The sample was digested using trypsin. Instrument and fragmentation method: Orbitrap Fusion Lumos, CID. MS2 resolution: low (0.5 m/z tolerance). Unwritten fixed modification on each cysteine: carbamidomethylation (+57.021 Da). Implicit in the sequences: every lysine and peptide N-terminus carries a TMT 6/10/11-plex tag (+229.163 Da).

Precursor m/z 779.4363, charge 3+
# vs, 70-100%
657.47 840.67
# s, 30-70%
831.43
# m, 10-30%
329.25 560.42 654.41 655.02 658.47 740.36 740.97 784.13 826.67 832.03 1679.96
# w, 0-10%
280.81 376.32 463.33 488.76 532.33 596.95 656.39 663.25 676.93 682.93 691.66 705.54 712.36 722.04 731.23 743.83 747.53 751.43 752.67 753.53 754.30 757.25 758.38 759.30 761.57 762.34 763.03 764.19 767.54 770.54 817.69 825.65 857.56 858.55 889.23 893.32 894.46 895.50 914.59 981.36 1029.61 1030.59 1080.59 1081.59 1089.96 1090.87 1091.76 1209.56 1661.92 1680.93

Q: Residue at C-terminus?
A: Residue: lysine (K).

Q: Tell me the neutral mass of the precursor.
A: 2335.287 Da, the result of (m/z minus 1.00728) times 3.

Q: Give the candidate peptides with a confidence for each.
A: FKLESEDGDSIPPSK, 0.99

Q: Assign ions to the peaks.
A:
- 376.32: y1+
- 463.33: y2+
- 560.42: y3+
- 280.81: y3++
- 657.47: y4+
- 329.25: y4++
- 770.54: y5+
- 857.56: y6+
- 1029.61: y8+
- 488.76: b4++
- 596.95: b6++
- 682.93: b8++
- 740.36: b9++
- 784.13: b10++
- 1679.96: b11+
- 840.67: b11++
- 889.23: b12++
- 1661.92: b11-H2O+
- 831.43: b11-H2O++
- 654.41: b7++ or y14+++
- 658.47: y4+ isotope
- 858.55: y6+ isotope
- 1030.59: y8+ isotope
- 1680.93: b11+ isotope

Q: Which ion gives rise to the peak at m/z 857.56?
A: m/z 857.56 is identified as y6+, representing the last 6 residues (SIPPSK), charge 1+.

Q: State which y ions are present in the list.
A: y1, y2, y3, y4, y5, y6 and y8.

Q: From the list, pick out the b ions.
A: b4, b6, b8, b9, b10, b11 and b12.